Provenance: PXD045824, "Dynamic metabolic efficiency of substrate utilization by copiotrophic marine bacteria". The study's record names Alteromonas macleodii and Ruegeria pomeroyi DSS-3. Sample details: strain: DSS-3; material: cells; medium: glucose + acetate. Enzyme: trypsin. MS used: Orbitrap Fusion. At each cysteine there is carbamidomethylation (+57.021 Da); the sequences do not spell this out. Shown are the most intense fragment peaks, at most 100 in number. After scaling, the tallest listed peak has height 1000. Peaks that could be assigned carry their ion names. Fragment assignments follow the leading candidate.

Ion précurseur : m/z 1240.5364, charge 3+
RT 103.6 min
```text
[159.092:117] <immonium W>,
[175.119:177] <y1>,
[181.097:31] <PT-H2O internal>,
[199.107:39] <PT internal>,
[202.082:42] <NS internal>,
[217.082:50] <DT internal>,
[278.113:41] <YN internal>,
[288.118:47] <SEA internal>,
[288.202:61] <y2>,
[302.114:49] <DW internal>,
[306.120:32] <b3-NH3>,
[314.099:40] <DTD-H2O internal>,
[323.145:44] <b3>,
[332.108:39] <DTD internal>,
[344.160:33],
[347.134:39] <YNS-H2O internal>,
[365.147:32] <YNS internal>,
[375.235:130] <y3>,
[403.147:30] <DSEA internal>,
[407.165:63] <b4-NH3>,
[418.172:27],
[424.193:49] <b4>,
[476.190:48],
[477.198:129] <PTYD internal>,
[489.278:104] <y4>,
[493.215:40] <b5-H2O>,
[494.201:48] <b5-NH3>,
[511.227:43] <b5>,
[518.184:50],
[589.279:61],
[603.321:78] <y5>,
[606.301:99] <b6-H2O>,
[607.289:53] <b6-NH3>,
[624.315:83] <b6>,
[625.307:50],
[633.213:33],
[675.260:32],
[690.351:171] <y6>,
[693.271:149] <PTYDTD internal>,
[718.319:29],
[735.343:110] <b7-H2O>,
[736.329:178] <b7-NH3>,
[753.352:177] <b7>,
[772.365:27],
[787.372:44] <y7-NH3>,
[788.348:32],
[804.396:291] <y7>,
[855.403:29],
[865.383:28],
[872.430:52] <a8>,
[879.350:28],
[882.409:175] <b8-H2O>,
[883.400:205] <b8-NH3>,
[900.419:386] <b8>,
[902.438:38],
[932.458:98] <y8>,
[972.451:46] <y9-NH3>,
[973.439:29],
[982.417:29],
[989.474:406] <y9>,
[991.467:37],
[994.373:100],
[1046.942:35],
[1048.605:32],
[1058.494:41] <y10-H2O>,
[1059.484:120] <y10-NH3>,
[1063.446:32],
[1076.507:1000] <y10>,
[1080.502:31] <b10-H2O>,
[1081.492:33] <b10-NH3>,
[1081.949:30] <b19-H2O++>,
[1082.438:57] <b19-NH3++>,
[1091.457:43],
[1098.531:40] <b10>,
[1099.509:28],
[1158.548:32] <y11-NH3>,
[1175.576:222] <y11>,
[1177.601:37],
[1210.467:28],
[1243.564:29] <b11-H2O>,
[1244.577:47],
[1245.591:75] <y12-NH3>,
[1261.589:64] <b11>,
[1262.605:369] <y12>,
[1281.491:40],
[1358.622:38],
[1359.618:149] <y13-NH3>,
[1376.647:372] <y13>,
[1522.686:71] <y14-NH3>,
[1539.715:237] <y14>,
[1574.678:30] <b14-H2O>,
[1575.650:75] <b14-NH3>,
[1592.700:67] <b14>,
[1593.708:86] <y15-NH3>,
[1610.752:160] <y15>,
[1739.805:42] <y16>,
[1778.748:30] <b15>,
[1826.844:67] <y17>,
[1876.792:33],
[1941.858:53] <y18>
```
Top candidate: QGHTSIEFPTYDTDWDSEAYNSVSGQNSNNSIR
Confidence: 0.99
PTMs: none; Elemental formula: C157H227N45O61; Theoretical neutral mass: 3718.6044 Da; Precursor mass error: -4.6 ppm; Backbone bonds with an ion: 27 of 32; Species: Ruegeria pomeroyi; Measured neutral mass: 3718.587 Da; Order taken from the database: Q1-H3, P9-T10, D12-D14